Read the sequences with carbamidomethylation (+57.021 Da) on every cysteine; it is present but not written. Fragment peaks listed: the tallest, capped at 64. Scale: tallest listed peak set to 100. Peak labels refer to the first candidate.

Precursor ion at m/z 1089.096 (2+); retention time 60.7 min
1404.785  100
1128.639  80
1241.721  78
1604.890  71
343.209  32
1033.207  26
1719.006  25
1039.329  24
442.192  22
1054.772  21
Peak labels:
- y3+, 343.209
- y11+, 1128.639
- y12+, 1241.721
- y13+, 1404.785
- y15+, 1604.890
- b5-H2O+, 442.192
Assignment: TGDSVISLYLNSVTIASLPAR 90%
PTMs: none; Chemical formula: C96H161N25O32; Intensity explained: 80%; Bond coverage: 5 of 20; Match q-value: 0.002

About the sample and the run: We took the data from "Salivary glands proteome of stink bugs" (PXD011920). Salivary glands of four mature females per species dissected, sonicated in extraction buffer, centrifuged; reduced, alkylated, 2D Clean-Up Kit, in-solution trypsin digestion; nanoLC-ESI Q Exactive Plus, positive mode. Sample conditions: material: salivary glands (mature females); extract: soluble protein, trypsin digest. Proteolysis: trypsin. Instrument = Q Exactive Plus.